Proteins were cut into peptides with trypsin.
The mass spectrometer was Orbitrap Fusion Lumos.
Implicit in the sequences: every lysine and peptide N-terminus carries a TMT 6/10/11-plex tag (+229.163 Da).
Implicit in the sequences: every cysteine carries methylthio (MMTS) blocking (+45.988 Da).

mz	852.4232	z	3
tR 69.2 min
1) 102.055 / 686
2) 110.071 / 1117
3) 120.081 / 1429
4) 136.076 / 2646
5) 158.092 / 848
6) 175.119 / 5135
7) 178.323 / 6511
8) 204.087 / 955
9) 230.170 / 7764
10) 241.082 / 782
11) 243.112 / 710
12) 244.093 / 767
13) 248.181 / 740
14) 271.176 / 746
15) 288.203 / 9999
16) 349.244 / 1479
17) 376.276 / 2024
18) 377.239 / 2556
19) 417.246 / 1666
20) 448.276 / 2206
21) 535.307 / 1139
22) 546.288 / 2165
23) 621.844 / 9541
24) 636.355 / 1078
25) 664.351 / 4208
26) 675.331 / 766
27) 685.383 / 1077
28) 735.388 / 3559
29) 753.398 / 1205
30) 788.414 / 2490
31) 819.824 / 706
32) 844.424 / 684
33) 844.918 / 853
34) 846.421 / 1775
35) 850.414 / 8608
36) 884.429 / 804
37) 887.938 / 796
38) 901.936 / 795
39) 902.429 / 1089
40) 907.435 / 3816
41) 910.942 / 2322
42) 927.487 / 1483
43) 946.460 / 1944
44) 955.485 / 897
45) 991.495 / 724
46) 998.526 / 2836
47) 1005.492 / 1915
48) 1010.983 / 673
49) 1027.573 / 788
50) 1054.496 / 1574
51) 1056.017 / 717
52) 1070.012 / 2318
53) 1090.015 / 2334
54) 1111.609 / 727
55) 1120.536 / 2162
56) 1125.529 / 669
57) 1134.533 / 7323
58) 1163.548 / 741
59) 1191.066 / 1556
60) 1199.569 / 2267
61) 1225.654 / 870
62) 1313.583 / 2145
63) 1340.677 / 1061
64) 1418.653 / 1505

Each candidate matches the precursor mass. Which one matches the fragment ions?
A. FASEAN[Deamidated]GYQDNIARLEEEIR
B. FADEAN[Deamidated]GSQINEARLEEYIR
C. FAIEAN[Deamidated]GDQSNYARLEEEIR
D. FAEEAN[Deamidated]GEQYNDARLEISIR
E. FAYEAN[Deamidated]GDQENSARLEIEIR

Candidate A. Matching b and y ions: 25 for A, 8 for B, 15 for C, 8 for D and 10 for E.

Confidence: firm
What each peak is: 175.119 = y1, 288.203 = y2, 417.246 = y3, 546.288 = y4, 675.331 = y5, 788.414 = y6, 621.844 = y10++, 910.942 = y15++, 946.460 = y16++, 1010.983 = y17++, 1054.496 = y18++, 1090.015 = y19++, 377.239 = b1, 448.276 = b2, 535.307 = b3, 664.351 = b4, 735.388 = b5, 850.414 = b6, 907.435 = b7, 1313.583 = b10, 884.429 = b14++, 1005.492 = b16++, 1070.012 = b17++, 1134.533 = b18++, 1191.066 = b19++, 158.092 = y1-NH3, 271.176 = y2-NH3, 927.487 = y7-NH3, 998.526 = y8-NH3, 1111.609 = y9-NH3, 1225.654 = y10-NH3, 1340.677 = y11-NH3, 844.424 = y14-H2O++, 844.918 = y14-NH3++, 901.936 = y15-H2O++, 902.429 = y15-NH3++, 1125.529 = b18-H2O++, 349.244 = a1, 636.355 = a4, 846.421 = prec-H2O+++, 244.093 = int. QD, 102.055 = immonium E, 120.081 = immonium F, 136.076 = immonium Y, 230.170 = tag ion